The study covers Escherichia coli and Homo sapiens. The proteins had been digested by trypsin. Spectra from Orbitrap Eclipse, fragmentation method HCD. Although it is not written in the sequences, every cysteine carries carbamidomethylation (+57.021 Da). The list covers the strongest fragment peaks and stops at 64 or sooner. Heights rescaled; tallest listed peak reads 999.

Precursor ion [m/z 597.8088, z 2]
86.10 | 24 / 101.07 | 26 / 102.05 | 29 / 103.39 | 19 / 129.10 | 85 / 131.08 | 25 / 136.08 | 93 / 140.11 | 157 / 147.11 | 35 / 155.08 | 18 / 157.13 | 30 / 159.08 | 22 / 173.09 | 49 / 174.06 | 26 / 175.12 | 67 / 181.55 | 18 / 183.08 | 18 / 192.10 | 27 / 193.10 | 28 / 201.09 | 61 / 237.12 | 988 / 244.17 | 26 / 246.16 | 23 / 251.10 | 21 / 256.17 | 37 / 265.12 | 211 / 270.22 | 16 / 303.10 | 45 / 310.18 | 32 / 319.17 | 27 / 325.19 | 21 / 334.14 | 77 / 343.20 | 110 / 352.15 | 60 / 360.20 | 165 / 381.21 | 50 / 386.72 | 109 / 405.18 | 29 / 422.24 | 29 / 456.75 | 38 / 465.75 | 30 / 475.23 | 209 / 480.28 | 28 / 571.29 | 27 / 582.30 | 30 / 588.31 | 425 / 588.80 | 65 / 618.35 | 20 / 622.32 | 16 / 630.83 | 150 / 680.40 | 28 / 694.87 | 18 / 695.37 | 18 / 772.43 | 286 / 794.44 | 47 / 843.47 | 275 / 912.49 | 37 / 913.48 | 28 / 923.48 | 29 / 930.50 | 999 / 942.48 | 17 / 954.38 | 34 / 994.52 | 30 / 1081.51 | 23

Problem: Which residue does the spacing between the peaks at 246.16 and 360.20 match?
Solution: The interval measures 114.04 and matches asparagine (N), residue mass 114.04.

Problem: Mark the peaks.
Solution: Imm-L/I at 86.10 | internal-SA-CO at 131.08 | Imm-Y at 136.08 | internal-SA at 159.08 | y1 at 175.12 | a2 at 237.12 | y2 at 246.16 | internal-YS at 251.10 | internal-AK[Propionyl] at 256.17 | b2 at 265.12 | internal-SAK[Propionyl]-H2O at 325.19 | b3-H2O at 334.14 | internal-SAK[Propionyl] at 343.20 | b3 at 352.15 | y3 at 360.20 | y6++ at 386.72 | b4-H2O at 405.18 | y7++ at 422.24 | y8-H2O++ at 456.75 | y8++ at 465.75 | y4 at 475.23 | y5-NH3 at 571.29 | y5 at 588.31 | parent-H2O++ at 588.80 | y6 at 772.43 | y7 at 843.47 | y8-H2O at 912.49 | y8-NH3 at 913.48 | y8 at 930.50

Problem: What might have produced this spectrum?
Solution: TYSAK[Propionyl]LDNAR
Estimated confidence: 0.90

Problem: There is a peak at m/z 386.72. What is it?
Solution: m/z 386.72, ion y6++, the last 6 residues (KLDNAR), charge 2+.

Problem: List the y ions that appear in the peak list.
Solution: y1, y2, y3, y4, y5, y6, y7 and y8.

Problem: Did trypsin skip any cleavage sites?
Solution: No.

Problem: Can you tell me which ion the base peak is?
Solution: m/z 930.50 = y8; the last 8 residues (SAKLDNAR), charge 1+.